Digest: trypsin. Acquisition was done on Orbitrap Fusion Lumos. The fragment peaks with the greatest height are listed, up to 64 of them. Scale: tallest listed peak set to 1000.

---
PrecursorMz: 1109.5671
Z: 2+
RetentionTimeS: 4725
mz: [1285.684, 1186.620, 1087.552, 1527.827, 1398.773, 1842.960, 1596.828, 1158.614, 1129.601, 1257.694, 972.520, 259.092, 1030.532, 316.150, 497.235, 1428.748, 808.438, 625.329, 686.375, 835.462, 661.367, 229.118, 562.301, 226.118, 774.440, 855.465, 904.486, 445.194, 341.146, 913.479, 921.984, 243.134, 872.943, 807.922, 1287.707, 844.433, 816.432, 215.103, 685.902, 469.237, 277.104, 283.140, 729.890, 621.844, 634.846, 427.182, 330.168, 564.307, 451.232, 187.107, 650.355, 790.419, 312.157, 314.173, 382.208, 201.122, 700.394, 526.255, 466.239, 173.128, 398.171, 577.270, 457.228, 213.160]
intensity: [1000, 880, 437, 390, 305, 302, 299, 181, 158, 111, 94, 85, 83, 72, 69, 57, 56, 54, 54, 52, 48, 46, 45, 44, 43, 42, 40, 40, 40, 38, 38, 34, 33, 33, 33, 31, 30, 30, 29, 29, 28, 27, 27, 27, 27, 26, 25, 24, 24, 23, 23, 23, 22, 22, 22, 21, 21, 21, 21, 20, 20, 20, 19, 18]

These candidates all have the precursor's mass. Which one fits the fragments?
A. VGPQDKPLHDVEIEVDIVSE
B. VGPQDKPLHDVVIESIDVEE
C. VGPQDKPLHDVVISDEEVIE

B = VGPQDKPLHDVVIESIDVEE. Matched b and y ions: 8 for A, 14 for B and 9 for C.

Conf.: almost certain
Annotation: 173.128 [int. SI-CO]; 187.107 [int. DV-CO]; 201.122 [int. SI]; 213.160 [int. VI]; 215.103 [int. DV]; 226.118 [int. PQ]; 229.118 [int. ID]; 243.134 [int. IE]; 259.092 [y2-H2O+]; 277.104 [y2+]; 283.140 [int. GPQ]; 312.157 [int. IES-H2O]; 314.173 [int. DVV]; 316.150 [int. SID]; 330.168 [int. IES]; 341.146 [int. PQD]; 382.208 [b4+]; 445.194 [int. ESID]; 451.232 [int. HDVV]; 457.228 [int. IDVE]; 469.237 [a5+]; 497.235 [b5+]; 562.301 [int. PLHDV]; 625.329 [b6+]; 661.367 [int. PLHDVV]; 807.922 [b15++]; 835.462 [b8+]; 855.465 [b16-H2O++]; 913.479 [b17-NH3++]; 921.984 [b17++]; 972.520 [b9+]; 1087.552 [b10+]; 1186.620 [b11+]; 1257.694 [a12+]; 1285.684 [b12+]; 1398.773 [b13+]; 1527.827 [b14+]; 1596.828 [b15-H2O+]; 1842.960 [b17+]